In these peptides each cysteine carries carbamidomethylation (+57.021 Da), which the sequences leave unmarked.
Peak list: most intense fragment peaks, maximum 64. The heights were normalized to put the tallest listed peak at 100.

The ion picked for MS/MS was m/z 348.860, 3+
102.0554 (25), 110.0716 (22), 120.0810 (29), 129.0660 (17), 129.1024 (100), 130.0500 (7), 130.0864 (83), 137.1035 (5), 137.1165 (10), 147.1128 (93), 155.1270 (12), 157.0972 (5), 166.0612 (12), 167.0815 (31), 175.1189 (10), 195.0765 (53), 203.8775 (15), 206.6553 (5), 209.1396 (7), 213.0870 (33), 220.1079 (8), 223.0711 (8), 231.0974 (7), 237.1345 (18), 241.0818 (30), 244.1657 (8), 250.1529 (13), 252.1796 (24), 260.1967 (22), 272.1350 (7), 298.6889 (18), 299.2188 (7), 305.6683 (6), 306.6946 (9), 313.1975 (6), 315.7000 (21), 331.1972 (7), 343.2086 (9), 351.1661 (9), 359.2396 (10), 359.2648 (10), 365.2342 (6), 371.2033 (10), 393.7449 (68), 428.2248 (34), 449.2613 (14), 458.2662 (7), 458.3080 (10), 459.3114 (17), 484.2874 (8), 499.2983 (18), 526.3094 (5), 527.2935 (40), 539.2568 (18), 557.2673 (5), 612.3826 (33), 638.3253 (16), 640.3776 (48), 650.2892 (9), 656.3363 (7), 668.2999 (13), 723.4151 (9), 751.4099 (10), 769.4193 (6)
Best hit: EEGVRDVLK (near certain)
Theoretical neutral mass: 1043.5611 Da
Intensity explained: 48%
Source protein: Isoleucine--tRNA ligase, cytoplasmic (IARS1, P41252)
Position in protein: 642-650
Organism: Homo sapiens
Annotation:
102.0554 25 a1
110.0716 22 ?
120.0810 29 ?
129.0660 17 ?
129.1024 100 y1-H2O
130.0500 7 ?
130.0864 83 y1-NH3
137.1035 5 ?
137.1165 10 ?
147.1128 93 y1
155.1270 12 ?
157.0972 5 ?
166.0612 12 ?
167.0815 31 ?
175.1189 10 ?
195.0765 53 ?
203.8775 15 ?
206.6553 5 ?
209.1396 7 ?
213.0870 33 ?
220.1079 8 ?
223.0711 8 ?
231.0974 7 a2
237.1345 18 ?
241.0818 30 b2-H2O
244.1657 8 ?
250.1529 13 ?
252.1796 24 ?
260.1967 22 y2
272.1350 7 ?
298.6889 18 ?
299.2188 7 ?
305.6683 6 ?
306.6946 9 y5-H2O++
313.1975 6 GVR internal
315.7000 21 y5++
331.1972 7 ?
343.2086 9 ?
351.1661 9 ?
359.2396 10 ?
359.2648 10 y3
365.2342 6 y6++
371.2033 10 VRD internal
393.7449 68 y7++
428.2248 34 GVRD internal
449.2613 14 y8-H2O++
458.2662 7 y8++
458.3080 10 ?
459.3114 17 ?
484.2874 8 RDVL internal
499.2983 18 ?
526.3094 5 ?
527.2935 40 ?
539.2568 18 ?
557.2673 5 ?
612.3826 33 y5-H2O
638.3253 16 ?
640.3776 48 ?
650.2892 9 ?
656.3363 7 ?
668.2999 13 b6-H2O
723.4151 9 ?
751.4099 10 ?
769.4193 6 ?

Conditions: The sample derives from Homo sapiens. The peptides come from proteins digested with trypsin. MS/MS fragmentation: HCD.